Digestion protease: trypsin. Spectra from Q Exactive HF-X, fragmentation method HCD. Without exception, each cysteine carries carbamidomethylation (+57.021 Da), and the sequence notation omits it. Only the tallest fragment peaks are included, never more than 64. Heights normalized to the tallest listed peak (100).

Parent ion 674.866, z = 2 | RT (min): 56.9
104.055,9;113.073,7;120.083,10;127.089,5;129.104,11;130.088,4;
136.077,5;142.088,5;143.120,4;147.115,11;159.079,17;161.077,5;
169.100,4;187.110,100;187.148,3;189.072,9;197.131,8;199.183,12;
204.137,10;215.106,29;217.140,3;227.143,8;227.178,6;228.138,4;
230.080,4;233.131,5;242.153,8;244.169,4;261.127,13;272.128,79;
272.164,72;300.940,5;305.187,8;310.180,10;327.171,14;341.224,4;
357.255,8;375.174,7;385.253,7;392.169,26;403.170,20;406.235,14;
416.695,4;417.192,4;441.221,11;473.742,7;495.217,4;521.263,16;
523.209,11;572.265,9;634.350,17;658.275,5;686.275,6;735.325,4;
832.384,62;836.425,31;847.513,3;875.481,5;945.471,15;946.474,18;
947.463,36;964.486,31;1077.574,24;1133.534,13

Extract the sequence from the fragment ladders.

Precursor (2+) at m/z 674.866: neutral mass 1347.717 Da.

y-ion series, C-terminus onward, starting at 19.018 (water plus a proton):
y1 147.115: +128.097 = K
y2 204.137: +57.022 = G
y3 305.187: +101.050 = T
y4 406.235: +101.048 = T
y5 521.263: +115.028 = D
y6 634.350: +113.087 = L/I
y 836.425: +202.075 = a gap, perhaps A + M, or D + S
y 964.486: +128.061 = Q
y 1077.574: +113.088 = L/I
Between the last y ion and the whole peptide (MH+): 271.15 = an unread stretch

The b ions, taken from the N-terminus, build up from a proton (1.007):
b2 159.079: +158.072 = a gap, perhaps A + S, or G + T
b3 272.164: +113.085 = L/I
b4 385.253: +113.089 = L/I

These steps get as far as [gap 158.072]LLQ[gap 202.075]LDTTGK, leaving the gaps open. Mass does not tell L from I, so L stands for either.

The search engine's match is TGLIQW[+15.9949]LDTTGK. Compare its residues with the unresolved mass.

158.072 = TG (calculated 158.069)
202.075 = W[+15.9949] (calculated 202.074)
Its calculated mass is 1347.703 Da, and the precursor gives 1347.717.

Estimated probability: 0.90
Peak assignments: 147.115 y(1)+; 204.137 y(2)+; 305.187 y(3)+; 406.235 y(4)+; 521.263 y(5)+; 634.350 y(6)+; 836.425 y(7)+; 964.486 y(8)+; 1077.574 y(9)+; 159.079 b(2)+; 272.164 b(3)+; 385.253 b(4)+; 129.104 y(1)-H2O+; 130.088 y(1)-NH3+; 187.110 y(2)-NH3+; 946.474 y(8)-H2O+; 947.463 y(8)-NH3+; 473.742 y(8)-H2O++; 244.169 a(3)+; 357.255 a(4)+; 199.183 int. LI-CO; 227.178 int. LI; 242.153 int. IQ